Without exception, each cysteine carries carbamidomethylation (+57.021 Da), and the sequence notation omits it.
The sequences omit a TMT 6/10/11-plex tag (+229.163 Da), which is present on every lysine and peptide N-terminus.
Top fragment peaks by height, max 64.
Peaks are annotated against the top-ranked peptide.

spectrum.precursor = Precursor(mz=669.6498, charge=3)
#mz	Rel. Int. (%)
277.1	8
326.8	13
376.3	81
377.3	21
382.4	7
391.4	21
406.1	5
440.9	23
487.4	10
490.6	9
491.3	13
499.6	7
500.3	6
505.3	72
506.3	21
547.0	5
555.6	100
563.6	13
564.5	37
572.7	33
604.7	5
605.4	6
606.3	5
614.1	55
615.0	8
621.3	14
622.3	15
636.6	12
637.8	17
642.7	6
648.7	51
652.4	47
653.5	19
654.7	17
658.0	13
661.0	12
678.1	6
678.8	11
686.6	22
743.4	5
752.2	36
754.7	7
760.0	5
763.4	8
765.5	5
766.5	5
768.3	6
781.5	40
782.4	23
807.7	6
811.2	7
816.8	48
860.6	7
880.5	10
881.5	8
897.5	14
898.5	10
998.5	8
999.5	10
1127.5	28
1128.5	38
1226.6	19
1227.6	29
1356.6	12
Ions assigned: 376.3 [y1 +K], 505.3 [y2 +E], 652.4 [y3 +M(ox)], 326.8 [y3 2+], 781.5 [y4 +E], 391.4 [y4 2+], 880.5 [y5 +V], 440.9 [y5 2+], 605.4 [b3 +EMD], 768.3 [b4 +Y], 897.5 [b5 +E], 998.5 [b6 +T], 499.6 [b6 2+], 1127.5 [b7 +E], 564.5 [b7 2+], 1226.6 [b8 +V], 614.1 [b8 2+], 752.2 [b10 2+ +EM(ox)], 816.8 [b11 2+ +E], 763.4 [y4-H2O], 555.6 [y7 2+ or b7-H2O 2+], 377.3 [y1 isotope], 506.3 [y2 isotope], 653.5 [y3 isotope], 782.4 [y4 isotope], 898.5 [b5 isotope]
ID: EMDYETEVEM(ox)EK, very high
Mods: oxidation on M10; Chemical formula: C79[13C]8H137N15[15N]2O32S2; Cleavages seen: 9 of 11; From protein: Nuclear pore complex protein Nup160 (NUP160, Q12769); Position in protein: 678-689; Taxon: Homo sapiens; Precursor neutral mass: 2005.928 Da; Order not fixed by the main ion series: E1-D3

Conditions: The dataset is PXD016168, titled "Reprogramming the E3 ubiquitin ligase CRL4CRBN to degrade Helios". Source species: Homo sapiens. Sample details: run type: fraction series; strain: Jurkat; material: cells; health: T-cell acute lymphoblastic leukemia cell line; time: 4 hours; tmt channels: vehicle (DMSO) x3, ALV1 1 µM, ALV2 1 µM; fraction: 11. Digest: trypsin. Instrument and fragmentation method: Orbitrap Fusion Lumos, CID. Fragment tolerance: 0.5 m/z.